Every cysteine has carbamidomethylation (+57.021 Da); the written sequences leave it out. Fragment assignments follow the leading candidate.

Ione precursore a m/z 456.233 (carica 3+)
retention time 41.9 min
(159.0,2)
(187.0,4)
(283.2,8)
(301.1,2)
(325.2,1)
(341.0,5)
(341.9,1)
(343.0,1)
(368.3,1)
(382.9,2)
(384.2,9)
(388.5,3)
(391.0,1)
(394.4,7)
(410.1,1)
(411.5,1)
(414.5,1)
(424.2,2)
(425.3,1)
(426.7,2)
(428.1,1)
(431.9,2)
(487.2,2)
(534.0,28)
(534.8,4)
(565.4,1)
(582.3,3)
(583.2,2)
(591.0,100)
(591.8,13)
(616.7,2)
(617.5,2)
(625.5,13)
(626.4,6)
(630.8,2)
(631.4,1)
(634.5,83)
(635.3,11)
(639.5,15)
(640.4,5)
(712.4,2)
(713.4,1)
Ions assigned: {"y9++": 591.0, "y10++": 634.5, "y8++": 534.0, "y10-H2O++": 625.5, "y6++": 384.2, "b3-H2O+ or y4++": 283.2, "y9+++": 394.4, "y5++": 341.0, "b2+": 187.0}
Leading candidate: VSNWISDAYRR
Probability: 99%
Other candidates: nothing close
Modified residues: none | Monoisotopic mass: 1365.6789 Da | Intensity explained: 72% | Bonds covered: 5 of 10 | Protein match: Ubiquitin-binding protein CUE5 (CUE5, Q08412) | Position in protein: 252-262 | Stretches of unproven order: W4-I5, D7-R11

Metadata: The sample analysed here came from Saccharomyces cerevisiae. Sample details: material: cells; treatment: DSSO crosslinking 2.5 mM; extract: GFP-Trap pull-down. The sample was digested using trypsin. How were the spectra acquired? On LTQ Orbitrap Velos, using CID. Fragments were measured at unit resolution, so match them within 0.5 m/z.